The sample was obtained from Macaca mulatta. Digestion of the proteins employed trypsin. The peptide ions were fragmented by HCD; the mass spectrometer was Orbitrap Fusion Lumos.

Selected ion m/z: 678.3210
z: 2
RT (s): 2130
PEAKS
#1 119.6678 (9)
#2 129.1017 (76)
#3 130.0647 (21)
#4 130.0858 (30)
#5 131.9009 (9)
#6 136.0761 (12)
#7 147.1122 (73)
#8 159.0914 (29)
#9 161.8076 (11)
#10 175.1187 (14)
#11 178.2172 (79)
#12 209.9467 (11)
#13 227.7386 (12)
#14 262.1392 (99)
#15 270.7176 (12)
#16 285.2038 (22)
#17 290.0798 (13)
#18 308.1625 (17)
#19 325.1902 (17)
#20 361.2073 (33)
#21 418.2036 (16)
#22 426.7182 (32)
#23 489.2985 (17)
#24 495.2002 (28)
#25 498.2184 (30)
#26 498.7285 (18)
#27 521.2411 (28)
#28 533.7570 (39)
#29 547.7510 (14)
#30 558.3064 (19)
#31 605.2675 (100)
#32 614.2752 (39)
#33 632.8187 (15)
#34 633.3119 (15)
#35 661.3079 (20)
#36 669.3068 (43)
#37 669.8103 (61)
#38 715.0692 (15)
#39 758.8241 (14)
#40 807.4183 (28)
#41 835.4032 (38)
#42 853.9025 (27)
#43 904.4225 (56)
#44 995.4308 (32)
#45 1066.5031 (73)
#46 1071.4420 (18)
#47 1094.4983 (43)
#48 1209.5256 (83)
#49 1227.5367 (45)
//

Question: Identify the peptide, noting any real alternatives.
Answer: KRGFC(+57.02)WC(+57.02)VDK (99%)

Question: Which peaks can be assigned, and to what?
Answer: 605.2675 (b9++) | 262.1392 (y2+) | 1209.5256 (b9+) | 129.1017 (y1-H2O+) | 147.1122 (y1+) | 1066.5031 (a8+) | 669.8103 (prec-NH3++) | 1227.5367 (y9+) | 1094.4983 (b8+) | 669.3068 (prec-H2O++) | 614.2752 (y9++) | 835.4032 (b6+) | 361.2073 (y3+) | 995.4308 (b7+) | 498.2184 (b7++) | 130.0858 (y1-NH3+) | 159.0914 (imm W) | 521.2411 (y4+) | 285.2038 (b2+) | 1071.4420 (y8+) | 489.2985 (b4+) | 418.2036 (b6++) | 547.7510 (b8++)

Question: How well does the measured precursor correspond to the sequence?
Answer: We calculate m/z 678.3210, so the error is 0.0 ppm.

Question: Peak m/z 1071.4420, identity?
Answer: Ion: y8+. m/z: 1071.4420. Corresponds to the last 8 residues (GFCWCVDK), charge 1+.

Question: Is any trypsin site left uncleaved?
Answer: 2 missed, following K1 and R2.

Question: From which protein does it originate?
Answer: Insulin-like growth factor-binding protein 3 (IGFBP3, I0FH47), residues 258 to 267 (other genes whose proteins hold it: 1).